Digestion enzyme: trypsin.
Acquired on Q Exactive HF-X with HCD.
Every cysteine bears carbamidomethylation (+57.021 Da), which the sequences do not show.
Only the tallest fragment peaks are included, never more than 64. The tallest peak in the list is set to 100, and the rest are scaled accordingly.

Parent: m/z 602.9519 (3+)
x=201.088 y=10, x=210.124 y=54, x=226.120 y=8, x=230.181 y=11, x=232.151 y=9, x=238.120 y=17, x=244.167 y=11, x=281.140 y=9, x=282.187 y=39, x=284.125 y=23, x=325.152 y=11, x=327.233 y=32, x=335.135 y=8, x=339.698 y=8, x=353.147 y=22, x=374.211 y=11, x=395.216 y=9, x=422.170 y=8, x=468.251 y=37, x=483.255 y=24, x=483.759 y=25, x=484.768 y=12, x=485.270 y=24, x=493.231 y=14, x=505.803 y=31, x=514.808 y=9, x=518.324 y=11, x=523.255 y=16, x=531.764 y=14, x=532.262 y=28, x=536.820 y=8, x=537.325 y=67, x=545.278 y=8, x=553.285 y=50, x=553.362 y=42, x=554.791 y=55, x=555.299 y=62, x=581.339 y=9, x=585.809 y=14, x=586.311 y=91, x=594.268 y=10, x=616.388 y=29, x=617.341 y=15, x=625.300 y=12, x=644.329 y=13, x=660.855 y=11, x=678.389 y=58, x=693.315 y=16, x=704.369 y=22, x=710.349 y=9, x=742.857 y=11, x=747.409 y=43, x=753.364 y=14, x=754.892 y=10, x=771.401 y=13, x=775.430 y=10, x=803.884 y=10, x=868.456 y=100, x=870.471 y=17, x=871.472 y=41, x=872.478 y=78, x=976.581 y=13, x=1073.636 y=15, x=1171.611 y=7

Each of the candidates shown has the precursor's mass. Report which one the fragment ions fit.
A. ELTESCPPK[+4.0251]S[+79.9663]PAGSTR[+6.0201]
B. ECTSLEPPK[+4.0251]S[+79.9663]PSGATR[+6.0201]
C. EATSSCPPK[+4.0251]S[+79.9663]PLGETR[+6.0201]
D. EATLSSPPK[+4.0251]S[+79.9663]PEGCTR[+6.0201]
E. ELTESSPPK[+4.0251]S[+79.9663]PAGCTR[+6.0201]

Chosen: C (EATSSCPPK[+4.0251]S[+79.9663]PLGETR[+6.0201]).

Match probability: 99%
Matched peaks: 282.187 = y2 | 468.251 = y4 | 581.339 = y5 | 678.389 = y6 | 339.698 = y6++ | 1171.611 = y10 | 586.311 = y10++ | 753.364 = y13++ | 803.884 = y14++ | 201.088 = b2 | 226.120 = y4-NH3++ | 747.409 = y7-H3PO4 | 374.211 = y7-H3PO4++ | 976.581 = y9-H3PO4 | 1073.636 = y10-H3PO4 | 537.325 = y10-H3PO4++ | 617.341 = y11-H3PO4++ | 660.855 = y12-H3PO4++ | 704.369 = y13-H3PO4++ | 754.892 = y14-H3PO4++ | 284.125 = b3-H2O | 327.233 = int. PPK[+4.0251]